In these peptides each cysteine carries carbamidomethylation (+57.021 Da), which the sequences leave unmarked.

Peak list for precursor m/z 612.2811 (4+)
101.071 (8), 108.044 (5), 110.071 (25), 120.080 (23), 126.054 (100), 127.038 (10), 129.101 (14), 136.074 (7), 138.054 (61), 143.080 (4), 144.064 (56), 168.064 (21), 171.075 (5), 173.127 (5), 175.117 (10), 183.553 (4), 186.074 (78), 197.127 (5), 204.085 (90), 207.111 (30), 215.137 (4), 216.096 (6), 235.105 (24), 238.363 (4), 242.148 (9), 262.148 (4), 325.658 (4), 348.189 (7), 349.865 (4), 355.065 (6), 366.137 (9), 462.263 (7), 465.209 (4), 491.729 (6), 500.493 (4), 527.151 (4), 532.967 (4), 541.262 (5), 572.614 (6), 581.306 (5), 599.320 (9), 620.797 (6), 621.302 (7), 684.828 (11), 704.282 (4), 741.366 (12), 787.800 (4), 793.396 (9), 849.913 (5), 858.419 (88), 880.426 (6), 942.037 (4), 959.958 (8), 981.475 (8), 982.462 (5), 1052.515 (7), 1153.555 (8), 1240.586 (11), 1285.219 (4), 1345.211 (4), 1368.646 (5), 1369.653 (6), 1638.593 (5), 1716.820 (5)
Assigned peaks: immonium Q at 101.071; immonium H at 110.071; immonium F at 120.080; oxonium HexNAc fragment at 138.054; oxonium HexNAc fragment at 144.064; oxonium HexNAc-2H2O at 168.064; y(1) at 175.117; oxonium HexNAc-H2O at 186.074; oxonium HexNAc at 204.085; a(2) at 207.111; internal QS at 216.096; b(2) at 235.105; internal IQ at 242.148; y(2) at 262.148; b(3) at 348.189; oxonium HexHexNAc at 366.137; y(4) at 462.263; Y0 3+ at 572.614; y(5)-H2O at 581.306; y(5) at 599.320; y(12) 2+ at 620.797; y(12) 2+ iso1 at 621.302; y(13) 2+ at 684.828; y(14) 2+ at 741.366; y(7) at 793.396; Y0 2+ at 858.419; y(8) at 880.426; Y1 2+ at 959.958; y(9) at 981.475; y(10) at 1052.515; y(11) at 1153.555; y(12) at 1240.586; y(13) at 1368.646; y(13) iso1 at 1369.653
Leading candidate: SFIQSTATSGHHSISR with O-linked sugar of composition HexNAc2Hex2 (+730.264 Da) (unlocalised)
Chance of being right: 90%
Also possible: none found
Observed mass: 2445.095 Da

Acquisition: Organism: Brugia malayi. Recorded for this sample: material: whole worms; time: adult male; treatment: PNGase F deglycosylation in 18O water; extract: total tryptic peptides (no enrichment). The protein sample was treated with trypsin for digestion. Tandem mass spectra were obtained on Q Exactive.